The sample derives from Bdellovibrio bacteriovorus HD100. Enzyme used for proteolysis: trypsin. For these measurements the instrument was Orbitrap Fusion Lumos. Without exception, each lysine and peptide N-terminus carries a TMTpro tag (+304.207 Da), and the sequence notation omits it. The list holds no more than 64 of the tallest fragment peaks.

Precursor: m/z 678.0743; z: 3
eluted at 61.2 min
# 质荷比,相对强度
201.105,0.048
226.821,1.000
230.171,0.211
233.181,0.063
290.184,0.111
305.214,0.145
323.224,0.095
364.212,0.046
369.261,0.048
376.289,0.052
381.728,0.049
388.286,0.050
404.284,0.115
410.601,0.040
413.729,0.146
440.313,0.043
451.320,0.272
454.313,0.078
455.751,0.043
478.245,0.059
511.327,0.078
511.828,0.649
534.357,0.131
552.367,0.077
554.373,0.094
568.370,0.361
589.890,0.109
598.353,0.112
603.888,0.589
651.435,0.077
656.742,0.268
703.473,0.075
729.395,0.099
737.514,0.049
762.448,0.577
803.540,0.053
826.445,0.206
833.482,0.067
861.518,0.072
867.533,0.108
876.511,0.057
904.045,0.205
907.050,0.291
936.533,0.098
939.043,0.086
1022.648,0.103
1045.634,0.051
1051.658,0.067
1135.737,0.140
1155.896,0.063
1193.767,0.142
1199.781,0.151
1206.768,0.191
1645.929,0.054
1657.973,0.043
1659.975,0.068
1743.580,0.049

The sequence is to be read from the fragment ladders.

Neutral precursor mass: 2031.201 Da, from m/z 678.0743 at charge 3+.

y series read C-terminus first; origin at water plus a proton (19.018):
y1 451.320: +432.302 = K(+304.21)
y2 598.353: +147.033 = M(+15.99)
y3 729.395: +131.042 = M
y4 826.445: +97.050 = P
From the final y ion to the full peptide (MH+): 1205.76 = a gap of unknown composition

b series (read from the N-terminus; start 1.007, a proton):
b1 737.514: +736.507 = K(+304.21) with the terminal +304.21
b ion 1022.648: +285.134 = a gap, perhaps E + R, or V + W
b ion 1135.737: +113.089 = L/I
b ion 1206.768: +71.031 = A

Together the steps give K[285.134]LAPMM[Oxidation]K, with each open stretch written as its mass. L = Leu or Ile.

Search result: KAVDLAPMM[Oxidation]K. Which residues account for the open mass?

AVD accounts for the 285.134 gap (calc. 285.132).
Total: 2031.204 Da calculated, 2031.201 Da from the precursor.

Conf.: 0.90
Runners-up: KAVDLAPM[Oxidation]MK 0.05
Fragment annotation (top candidate):
y1 451.320
y2 598.353
y3 729.395
y4 826.445
y4 2+ 413.729
b1 737.514
b1 2+ 369.261
b3 2+ 454.313
b4 1022.648
b4 2+ 511.828
b5 1135.737
b5 2+ 568.370
b6 1206.768
b6 2+ 603.888
y2-CH4SO 534.357
y4-CH4SO 762.448
y4-CH4SO 2+ 381.728
y5-CH4SO 833.482
p-CH4SO 3+ 656.742
tag ion 305.214